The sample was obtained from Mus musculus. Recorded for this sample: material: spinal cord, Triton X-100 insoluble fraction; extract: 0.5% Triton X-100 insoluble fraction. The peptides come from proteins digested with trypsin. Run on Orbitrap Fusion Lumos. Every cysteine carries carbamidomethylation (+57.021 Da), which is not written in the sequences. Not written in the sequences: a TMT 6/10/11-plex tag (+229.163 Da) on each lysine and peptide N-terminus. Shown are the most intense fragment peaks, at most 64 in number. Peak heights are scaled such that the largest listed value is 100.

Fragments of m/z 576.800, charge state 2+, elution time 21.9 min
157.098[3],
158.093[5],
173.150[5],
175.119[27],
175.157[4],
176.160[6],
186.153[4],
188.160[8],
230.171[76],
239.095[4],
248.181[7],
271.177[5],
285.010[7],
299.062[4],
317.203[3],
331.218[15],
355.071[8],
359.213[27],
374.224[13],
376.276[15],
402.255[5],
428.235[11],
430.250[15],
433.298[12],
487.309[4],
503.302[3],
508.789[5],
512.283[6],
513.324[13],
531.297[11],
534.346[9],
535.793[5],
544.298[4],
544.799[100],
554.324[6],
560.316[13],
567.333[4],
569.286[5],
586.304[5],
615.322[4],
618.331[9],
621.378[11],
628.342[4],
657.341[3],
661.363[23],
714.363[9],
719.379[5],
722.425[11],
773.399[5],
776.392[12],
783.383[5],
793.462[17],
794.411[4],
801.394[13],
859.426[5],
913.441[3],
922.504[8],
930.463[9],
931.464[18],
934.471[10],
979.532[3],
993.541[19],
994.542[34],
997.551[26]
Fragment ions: {"y1": 175.12, "y6": 560.32, "y7": 661.36, "y8": 776.39, "y1-NH3": 158.09, "y2-NH3": 271.18, "b2-CH4SO": 428.24, "b4-CH4SO": 586.30, "b5-CH4SO": 657.34, "b6-CH4SO": 714.36, "b7-CH4SO": 801.39, "parent-CH4SO++": 544.80, "whole tag": 230.17}
Call: M[+15.9949]DTGAGSIR (0.90)
Modifications: oxidation on M1; Chemical formula: C43[13C]4H82N13[15N]O17S; Explained intensity: 40%; Cleavages seen: 4 of 8; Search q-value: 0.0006; Neutral mass: 1151.585 Da; Stretches of unproven order: G4-I8
Probably mixed in: EATSTGK (2+), giving y1 376.28, b2 430.25, y2 433.30, b3 531.30, y3 534.35, b4 618.33, y4 621.38, b5 719.38, y5 722.43, y6 793.46